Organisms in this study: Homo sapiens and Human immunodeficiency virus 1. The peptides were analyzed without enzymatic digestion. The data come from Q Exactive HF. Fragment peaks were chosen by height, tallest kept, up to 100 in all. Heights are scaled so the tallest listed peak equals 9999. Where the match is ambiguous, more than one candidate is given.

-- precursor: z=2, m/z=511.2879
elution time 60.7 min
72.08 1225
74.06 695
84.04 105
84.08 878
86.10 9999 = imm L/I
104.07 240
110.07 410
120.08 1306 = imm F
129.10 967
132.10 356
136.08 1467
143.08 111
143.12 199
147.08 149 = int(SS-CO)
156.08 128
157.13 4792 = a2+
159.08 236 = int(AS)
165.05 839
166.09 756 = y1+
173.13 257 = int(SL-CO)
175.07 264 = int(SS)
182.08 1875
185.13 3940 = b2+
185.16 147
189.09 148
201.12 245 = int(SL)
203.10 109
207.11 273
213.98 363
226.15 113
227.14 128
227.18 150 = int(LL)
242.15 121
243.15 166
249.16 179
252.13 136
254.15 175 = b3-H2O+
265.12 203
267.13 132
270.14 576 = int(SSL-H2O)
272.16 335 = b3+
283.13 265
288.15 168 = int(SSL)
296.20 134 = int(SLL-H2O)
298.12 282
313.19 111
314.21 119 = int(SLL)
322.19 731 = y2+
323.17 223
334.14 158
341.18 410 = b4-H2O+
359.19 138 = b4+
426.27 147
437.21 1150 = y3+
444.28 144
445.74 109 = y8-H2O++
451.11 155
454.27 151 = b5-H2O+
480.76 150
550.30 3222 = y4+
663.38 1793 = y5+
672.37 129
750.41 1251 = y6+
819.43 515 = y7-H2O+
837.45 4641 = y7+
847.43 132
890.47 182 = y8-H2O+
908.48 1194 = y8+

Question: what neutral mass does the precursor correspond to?
Subtract 1.00728 from the m/z and multiply the result by 2: 1020.561 Da.

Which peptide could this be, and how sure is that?
LASSLLDRF
Confidence in the match: 99%

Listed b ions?
b2, b3 and b4.